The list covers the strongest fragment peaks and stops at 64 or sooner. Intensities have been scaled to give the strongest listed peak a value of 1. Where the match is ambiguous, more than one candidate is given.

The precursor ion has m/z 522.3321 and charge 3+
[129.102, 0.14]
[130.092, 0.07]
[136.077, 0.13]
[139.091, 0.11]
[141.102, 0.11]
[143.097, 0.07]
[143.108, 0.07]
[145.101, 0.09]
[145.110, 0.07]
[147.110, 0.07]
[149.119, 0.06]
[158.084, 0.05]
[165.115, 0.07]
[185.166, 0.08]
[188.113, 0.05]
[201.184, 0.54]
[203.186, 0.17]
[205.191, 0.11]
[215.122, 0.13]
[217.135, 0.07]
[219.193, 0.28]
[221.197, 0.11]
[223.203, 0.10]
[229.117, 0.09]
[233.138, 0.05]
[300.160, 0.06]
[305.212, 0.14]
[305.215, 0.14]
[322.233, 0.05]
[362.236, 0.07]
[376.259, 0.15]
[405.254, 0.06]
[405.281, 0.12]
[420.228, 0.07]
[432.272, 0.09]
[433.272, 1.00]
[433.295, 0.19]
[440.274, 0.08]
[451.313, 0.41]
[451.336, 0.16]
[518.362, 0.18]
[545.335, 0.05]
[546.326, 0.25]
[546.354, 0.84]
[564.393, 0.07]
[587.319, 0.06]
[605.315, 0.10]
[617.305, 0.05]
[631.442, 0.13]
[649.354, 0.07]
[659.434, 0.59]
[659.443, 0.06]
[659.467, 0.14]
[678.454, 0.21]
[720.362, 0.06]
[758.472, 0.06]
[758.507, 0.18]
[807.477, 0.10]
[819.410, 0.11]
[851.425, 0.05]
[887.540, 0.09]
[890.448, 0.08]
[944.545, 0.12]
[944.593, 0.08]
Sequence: [iTRAQ8plex]-QILVEGVAK[iTRAQ8plex] (almost certain)
Modifications: an iTRAQ 8-plex tag on the N-terminus and an iTRAQ 8-plex tag on K9
Chemical formula: C57[13C]14H125N17[15N]2O19
Monoisotopic mass: 1563.9810 Da
Matched intensity: 38%
Backbone bonds with an ion: 7 of 8
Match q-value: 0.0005
Peak identities: tag ion = 305.212, a1 = 405.281, b1 = 433.272, y1 = 451.313, a2 = 518.362, b2 = 546.354, a3 = 631.442, b3 = 659.443, y4 = 678.454, b4 = 758.507, y5 = 807.477, b5 = 887.540, b6 = 944.593

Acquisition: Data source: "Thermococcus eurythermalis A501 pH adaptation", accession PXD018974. Taxon: Thermococcus eurythermalis. Recorded for this sample: strain: A501; material: cells; medium: Thermococcales rich medium; time: mid-exponential phase; mixed conditions: pH 4, pH 7 (control), pH 9; genome: CP008887-CP008888. Enzyme used for proteolysis: trypsin. The spectra were recorded on TripleTOF 5600.